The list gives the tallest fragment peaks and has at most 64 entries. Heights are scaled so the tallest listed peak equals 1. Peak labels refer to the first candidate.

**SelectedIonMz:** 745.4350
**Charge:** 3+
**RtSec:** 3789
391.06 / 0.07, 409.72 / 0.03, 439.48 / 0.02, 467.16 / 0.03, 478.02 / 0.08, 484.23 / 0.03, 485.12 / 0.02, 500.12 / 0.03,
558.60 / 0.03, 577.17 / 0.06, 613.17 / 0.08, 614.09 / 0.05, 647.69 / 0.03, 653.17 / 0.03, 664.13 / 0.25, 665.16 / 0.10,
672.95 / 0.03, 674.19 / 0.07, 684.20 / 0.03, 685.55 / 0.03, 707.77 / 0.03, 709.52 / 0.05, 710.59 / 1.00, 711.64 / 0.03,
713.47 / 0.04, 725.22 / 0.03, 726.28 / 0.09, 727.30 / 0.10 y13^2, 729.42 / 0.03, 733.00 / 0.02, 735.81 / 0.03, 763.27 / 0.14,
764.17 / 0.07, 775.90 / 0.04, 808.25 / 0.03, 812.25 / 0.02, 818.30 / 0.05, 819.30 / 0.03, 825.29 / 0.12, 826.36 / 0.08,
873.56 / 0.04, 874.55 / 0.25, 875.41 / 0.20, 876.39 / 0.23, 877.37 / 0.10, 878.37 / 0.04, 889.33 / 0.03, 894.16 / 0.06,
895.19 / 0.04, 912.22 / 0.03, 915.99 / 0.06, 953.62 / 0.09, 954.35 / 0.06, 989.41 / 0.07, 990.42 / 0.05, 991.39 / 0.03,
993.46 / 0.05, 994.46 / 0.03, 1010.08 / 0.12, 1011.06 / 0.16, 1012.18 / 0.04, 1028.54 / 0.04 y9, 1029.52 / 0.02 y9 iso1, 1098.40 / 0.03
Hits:
  IPISTTAPPIQSPLPVIPHQK, probability 65%
Precursor neutral mass: 2233.283 Da

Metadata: Enzymatic digestion was performed using trypsin. Tandem mass spectra were obtained by CID. Fragment masses are of low resolution, good to about 0.5 m/z.